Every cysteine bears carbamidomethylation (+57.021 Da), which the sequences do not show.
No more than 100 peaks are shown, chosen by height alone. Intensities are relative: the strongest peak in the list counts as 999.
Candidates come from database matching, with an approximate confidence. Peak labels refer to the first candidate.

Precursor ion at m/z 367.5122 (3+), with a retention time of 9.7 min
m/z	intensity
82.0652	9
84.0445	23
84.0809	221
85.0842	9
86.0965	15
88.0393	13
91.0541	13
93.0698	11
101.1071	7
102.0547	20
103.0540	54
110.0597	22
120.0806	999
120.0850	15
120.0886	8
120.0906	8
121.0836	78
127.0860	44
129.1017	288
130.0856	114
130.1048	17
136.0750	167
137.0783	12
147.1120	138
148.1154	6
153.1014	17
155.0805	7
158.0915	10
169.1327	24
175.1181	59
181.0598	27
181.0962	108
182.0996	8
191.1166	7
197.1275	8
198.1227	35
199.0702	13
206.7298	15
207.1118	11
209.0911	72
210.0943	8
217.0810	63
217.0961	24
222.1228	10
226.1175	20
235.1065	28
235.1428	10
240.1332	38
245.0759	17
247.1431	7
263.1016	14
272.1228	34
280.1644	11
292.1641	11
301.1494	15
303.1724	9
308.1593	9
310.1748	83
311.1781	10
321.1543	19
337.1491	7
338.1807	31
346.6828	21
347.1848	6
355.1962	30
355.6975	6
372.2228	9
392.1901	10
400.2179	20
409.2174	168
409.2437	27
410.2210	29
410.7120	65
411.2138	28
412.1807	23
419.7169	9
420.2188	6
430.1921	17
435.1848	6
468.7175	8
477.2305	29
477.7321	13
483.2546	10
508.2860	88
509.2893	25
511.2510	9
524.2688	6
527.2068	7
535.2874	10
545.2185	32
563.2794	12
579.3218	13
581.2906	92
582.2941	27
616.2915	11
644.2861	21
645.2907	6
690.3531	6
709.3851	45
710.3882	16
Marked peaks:
ion	m/z
y1 +K	147.1120
y2 +Y	310.1748
y3 +V	409.2437
y4 +D	524.2688
y5 +G	581.2906
y6 +K	709.3851
y6 2+	355.1962
y7 2+ +Q[Deamidated]	419.7169
y8 2+ +D	477.2305
b2 +FD	263.1016
y1-H2O	129.1017
y1-NH3	130.0856
y2-H2O	292.1641
y5-H2O	563.2794
y6-NH3 2+	346.6828
y7-H2O 2+	410.7120
y8-NH3 2+	468.7175
a2	235.1065
int DQ[Deamidated]-CO	217.0810
int DQ[Deamidated]	245.0759
int GDV	272.1228
int KGD	301.1494
int KGDV	400.2179
int DQ[Deamidated]KG	430.1921
int GDVY	435.1848
imm(K-NH3)	84.0809
imm(D)	88.0393
imm(K)	101.1071
imm(F)	120.0806
imm(Y)	136.0750
imm(K-NH3) iso1	85.0842
y1-H2O iso1	130.1048
imm(Y) iso1	137.0783
y1 iso1	148.1154
y2 iso1	311.1781
y6-NH3 2+ iso1	347.1848
y6 2+ iso1	355.6975
y7-H2O 2+ iso1	411.2138
y7 2+ iso1	420.2188
y8 2+ iso1	477.7321
y5 iso1	582.2941
y6 iso1	710.3882
Best candidate: FDQ[Deamidated]KGDVYK [99%]
Mods: deamidation on Q3
Formula: C50H73N11O17
Calculated monoisotopic mass: 1099.5186 Da
Error: -3.5 ppm
Bond coverage: 8 of 8
Species: Mus musculus
Observed mass: 1099.515 Da

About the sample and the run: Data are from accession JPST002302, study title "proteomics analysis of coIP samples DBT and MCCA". This sample is of Mus musculus origin. Sample conditions: genotype: wild type; treatment: anti-DBT antibody pull-down. Proteolysis was carried out with trypsin. MS/MS on Q Exactive, fragmentation by HCD.